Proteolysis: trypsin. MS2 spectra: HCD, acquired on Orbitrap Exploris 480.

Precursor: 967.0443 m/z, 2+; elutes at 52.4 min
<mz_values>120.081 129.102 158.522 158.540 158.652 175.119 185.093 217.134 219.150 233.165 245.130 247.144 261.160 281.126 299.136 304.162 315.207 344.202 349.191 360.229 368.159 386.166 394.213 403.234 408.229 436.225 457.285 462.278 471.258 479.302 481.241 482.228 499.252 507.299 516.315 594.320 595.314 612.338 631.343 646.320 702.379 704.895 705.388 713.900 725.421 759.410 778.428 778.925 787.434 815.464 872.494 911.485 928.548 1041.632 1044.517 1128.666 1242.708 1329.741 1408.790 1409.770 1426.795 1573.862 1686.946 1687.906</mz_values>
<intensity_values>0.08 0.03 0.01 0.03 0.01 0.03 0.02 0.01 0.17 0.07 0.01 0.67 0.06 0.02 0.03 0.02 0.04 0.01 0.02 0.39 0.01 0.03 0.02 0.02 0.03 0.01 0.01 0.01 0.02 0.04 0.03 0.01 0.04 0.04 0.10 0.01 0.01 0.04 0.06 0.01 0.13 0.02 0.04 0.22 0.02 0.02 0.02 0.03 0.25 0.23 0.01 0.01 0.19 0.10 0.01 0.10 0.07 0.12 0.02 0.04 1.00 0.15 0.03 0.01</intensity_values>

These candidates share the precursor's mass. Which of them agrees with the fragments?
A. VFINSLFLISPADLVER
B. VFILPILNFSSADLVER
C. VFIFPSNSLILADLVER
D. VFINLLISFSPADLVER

Option: C; peptide: VFIFPSNSLILADLVER.

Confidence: 99%
Assigned peaks:
1426.795: y13
247.144: b2
360.229: b3
787.434: y14^2
815.464: y7
713.900: y13^2
928.548: y8
219.150: a2
1573.862: y14
702.379: y6
1329.741: y12
1128.666: y10
516.315: y4
1041.632: y9
120.081: F immonium
233.165: internal FI-CO
1242.708: y11
631.343: y5
261.160: internal FI
499.252: internal PSNSL
612.338: internal PSNSLI
705.388: y13-NH3^2
479.302: a4
507.299: b4
1409.770: y13-NH3
1686.946: y15
175.119: y1
778.925: y14-NH3^2
386.166: internal PSNS
299.136: internal PSN
408.229: internal FIF
1408.790: y13-H2O
403.234: y3
704.895: y13-H2O^2
304.162: y2
778.428: y14-H2O^2
281.126: internal PSN-H2O
185.093: internal PS
217.134: internal FP-CO
245.130: internal FP